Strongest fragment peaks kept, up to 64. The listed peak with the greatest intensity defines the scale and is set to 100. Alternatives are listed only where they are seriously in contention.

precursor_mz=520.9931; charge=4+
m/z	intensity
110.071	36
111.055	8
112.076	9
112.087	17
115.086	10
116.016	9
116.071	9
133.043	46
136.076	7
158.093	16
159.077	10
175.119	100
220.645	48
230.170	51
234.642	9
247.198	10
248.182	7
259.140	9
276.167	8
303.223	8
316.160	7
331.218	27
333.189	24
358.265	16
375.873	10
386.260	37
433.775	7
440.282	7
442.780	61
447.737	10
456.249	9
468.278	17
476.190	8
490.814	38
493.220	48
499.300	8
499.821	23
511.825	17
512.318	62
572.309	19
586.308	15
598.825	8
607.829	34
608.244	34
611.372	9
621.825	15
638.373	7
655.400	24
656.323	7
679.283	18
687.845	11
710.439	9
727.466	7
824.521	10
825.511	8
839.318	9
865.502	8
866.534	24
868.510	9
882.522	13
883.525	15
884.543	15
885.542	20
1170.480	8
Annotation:
| m/z | ion |
|---|---|
| 175.12 | y1 |
| 276.17 | y2 |
| 333.19 | y3 |
| 493.22 | y4 |
| 608.24 | y5 |
| 679.28 | y6 |
| 839.32 | y7 |
| 1170.48 | y10 |
| 331.22 | b1 |
| 468.28 | b2 |
| 234.64 | b2++ |
| 456.25 | b6++ |
| 586.31 | b8++ |
| 621.83 | b9++ |
| 158.09 | y1-NH3 |
| 259.14 | y2-NH3 |
| 316.16 | y3-NH3 |
| 476.19 | y4-NH3 |
| 447.74 | b6-NH3++ |
| 303.22 | a1 |
| 440.28 | a2 |
| 110.07 | imm H |
| 112.09 | imm R-NH3 |
| 133.04 | imm C(cam) |
| 136.08 | imm Y |
| 230.17 | cleaved tag |
Leading candidate: [TMT6plex]-THTGERPYAC[Carbamidomethyl]ADC[Carbamidomethyl]GTR (0.99)
Mods: a TMT 6/10/11-plex tag on the N-terminus, carbamidomethylation on C10 and carbamidomethylation on C13; Monoisotopic mass: 2079.9417 Da; Mass error: +0.7 ppm; Order not fixed by the main ion series: T3-R6, P7-Y8

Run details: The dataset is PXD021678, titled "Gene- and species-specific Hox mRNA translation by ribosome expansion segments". The sample is from Mus musculus. The sample: strain: C3H/10T1/2; material: cell lysate; extract: 4xS1m aptamer RNA pulldown, RNase A eluate. Proteins were subjected to digestion with trypsin. Acquisition: HCD on LTQ Orbitrap Elite.